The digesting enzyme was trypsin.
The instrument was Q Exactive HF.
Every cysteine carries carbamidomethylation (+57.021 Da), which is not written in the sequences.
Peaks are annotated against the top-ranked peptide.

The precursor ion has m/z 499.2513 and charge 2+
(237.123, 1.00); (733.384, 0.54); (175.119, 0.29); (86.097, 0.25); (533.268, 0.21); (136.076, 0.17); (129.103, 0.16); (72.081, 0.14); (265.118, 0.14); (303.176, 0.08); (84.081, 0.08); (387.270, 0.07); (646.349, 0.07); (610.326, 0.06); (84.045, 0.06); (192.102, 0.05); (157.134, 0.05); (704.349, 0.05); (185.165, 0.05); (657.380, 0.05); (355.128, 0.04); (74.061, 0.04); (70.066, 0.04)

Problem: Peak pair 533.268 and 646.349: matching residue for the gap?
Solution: The step is 113.081; leucine or isoleucine (L/I) has residue mass 113.084 and matches it.

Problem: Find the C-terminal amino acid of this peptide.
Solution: Arginine, symbol R.

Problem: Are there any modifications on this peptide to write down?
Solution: No, nothing to report.

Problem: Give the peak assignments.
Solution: y(1) +R = 175.12, y(3) +AG = 303.18, y(5) +TE = 533.27, y(6) +L = 646.35, y(7) +S = 733.38, b(2) +TY = 265.12, a(1) = 74.06, a(2) = 237.12, imm(E-H2O) = 84.05, imm(L/I) = 86.10, imm(Y) = 136.08

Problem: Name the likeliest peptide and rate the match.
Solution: TYSLTEAGR (98%)

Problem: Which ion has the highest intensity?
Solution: You are looking at a(2) at m/z 237.123, which corresponds to the first 2 residues (TY), charge 1+, minus CO.

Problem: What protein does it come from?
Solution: PadR family transcriptional regulator (PWF71_01240, A0AAJ5VBQ6, Microbacterium maritypicum), residues 128 to 136; number of other genes with the same peptide: 3.

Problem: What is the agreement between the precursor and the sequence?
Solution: The computed m/z is 499.2511; the error is therefore +0.4 ppm.